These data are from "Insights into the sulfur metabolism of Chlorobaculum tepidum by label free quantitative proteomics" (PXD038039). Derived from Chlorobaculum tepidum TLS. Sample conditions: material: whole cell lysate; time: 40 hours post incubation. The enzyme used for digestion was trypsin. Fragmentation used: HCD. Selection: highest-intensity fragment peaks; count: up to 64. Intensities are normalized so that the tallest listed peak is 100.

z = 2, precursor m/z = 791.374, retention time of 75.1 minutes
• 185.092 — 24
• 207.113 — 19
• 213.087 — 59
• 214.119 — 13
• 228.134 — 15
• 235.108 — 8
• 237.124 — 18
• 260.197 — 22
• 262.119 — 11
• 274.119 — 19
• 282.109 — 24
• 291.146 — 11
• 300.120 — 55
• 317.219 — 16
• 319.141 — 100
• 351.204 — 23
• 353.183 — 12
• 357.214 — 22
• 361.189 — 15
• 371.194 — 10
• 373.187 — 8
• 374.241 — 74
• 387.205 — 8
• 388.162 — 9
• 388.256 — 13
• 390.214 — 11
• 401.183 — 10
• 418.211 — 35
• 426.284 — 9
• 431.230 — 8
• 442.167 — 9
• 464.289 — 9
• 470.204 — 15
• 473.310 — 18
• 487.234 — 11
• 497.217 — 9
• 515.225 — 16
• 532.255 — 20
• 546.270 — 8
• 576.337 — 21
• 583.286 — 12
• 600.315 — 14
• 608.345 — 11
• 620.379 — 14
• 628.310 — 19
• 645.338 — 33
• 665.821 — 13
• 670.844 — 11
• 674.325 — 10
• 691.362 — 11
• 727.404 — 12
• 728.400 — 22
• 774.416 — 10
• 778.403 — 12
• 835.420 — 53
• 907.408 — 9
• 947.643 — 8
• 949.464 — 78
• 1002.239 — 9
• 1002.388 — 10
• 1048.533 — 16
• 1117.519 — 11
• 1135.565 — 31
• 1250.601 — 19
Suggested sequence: FSPDSVNGSDSTAGLK
Conf.: 99%
Calculated mass: 1580.7318 Da | Explained intensity: 36% | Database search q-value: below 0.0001 | Protein match: Type I restriction enzyme endonuclease subunit (hsdR, Q8KBB1) | Location: 389-404 | Species: Chlorobaculum tepidum | Measured neutral mass: 1580.733 Da
Matched peaks: 207.113 (a2), 235.108 (b2), 260.197 (y2), 282.109 (int(SPD-H2O)), 300.120 (int(SPD)), 317.219 (y3), 388.256 (y4), 418.211 (y9++), 576.337 (y6), 665.821 (y14-NH3++), 674.325 (y14++), 691.362 (y7), 778.403 (y8), 835.420 (y9), 949.464 (y10), 1048.533 (y11), 1135.565 (y12), 1250.601 (y13)